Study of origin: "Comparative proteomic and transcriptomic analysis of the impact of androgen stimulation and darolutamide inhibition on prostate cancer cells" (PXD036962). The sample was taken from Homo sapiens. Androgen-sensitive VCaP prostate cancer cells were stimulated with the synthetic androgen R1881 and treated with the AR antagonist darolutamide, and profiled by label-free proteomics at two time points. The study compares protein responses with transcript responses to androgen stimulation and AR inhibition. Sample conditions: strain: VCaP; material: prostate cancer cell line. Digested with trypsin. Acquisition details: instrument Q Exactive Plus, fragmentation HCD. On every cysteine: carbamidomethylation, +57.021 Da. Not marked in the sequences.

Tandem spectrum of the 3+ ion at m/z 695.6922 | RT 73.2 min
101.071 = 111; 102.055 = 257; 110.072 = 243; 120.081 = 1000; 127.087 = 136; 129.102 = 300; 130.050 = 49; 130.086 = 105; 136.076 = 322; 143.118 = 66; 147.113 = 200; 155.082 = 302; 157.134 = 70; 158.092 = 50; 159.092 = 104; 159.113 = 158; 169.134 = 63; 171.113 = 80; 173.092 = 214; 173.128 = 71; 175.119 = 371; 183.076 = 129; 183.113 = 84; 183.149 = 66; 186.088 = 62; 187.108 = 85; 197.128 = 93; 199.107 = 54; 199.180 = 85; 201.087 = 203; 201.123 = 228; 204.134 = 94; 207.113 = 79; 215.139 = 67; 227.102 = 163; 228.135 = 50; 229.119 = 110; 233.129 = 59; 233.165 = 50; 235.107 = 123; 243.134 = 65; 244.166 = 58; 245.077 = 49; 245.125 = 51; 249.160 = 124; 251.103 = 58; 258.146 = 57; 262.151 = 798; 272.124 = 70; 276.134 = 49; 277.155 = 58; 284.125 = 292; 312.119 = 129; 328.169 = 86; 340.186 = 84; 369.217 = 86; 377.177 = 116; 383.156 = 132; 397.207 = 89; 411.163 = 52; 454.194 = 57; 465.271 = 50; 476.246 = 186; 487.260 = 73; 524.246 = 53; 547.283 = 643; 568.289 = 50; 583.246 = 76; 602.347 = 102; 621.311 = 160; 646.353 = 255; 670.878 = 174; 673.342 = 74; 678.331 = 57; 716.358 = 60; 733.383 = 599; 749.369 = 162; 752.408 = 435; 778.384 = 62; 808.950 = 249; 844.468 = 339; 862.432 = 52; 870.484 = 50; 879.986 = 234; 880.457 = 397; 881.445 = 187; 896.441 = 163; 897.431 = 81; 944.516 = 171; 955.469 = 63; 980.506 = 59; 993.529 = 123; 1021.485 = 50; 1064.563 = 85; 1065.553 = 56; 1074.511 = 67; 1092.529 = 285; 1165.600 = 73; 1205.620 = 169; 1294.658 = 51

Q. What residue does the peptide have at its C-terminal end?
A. Arginine, i.e. R.

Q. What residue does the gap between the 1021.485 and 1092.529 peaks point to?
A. The separation is 71.044, consistent with alanine (A) at residue mass 71.037.

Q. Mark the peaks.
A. 175.119: y1 +R | 262.151: y2 +S | 377.177: y3 +D | 476.246: y4 +V | 547.283: y5 +A | 646.353: y6 +V | 733.383: y7 +S | 880.457: y8 +F | 993.529: y9 +L | 1064.563: y10 +A | 1294.658: y12 +ET | 716.358: y13^2 +H | 155.082: b2 +GP | 284.125: b3 +E | 397.207: b4 +L | 1021.485: b10 | 1092.529: b11 +A | 1205.620: b12 +L | 158.092: y1-17 | 245.125: y2-17 | 862.432: y8-18 | 1074.511: b11-18 | 127.087: a2 | 143.118: internal LG-28 | 159.113: internal SV-28 | 171.113: internal LG | 173.092: internal TA | 187.108: internal SV | 199.107: internal PE-28 | 207.113: internal FS-28 | 215.139: internal EL-28 | 227.102: internal PE | 235.107: internal FS | 243.134: internal EL | 258.146: internal LGS | 340.186: internal PEL | 411.163: internal GSHE | 102.055: imm E | 110.072: imm H | 120.081: imm F

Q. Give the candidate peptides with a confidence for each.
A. GPELLGSHETALFSVAVDSR (99%)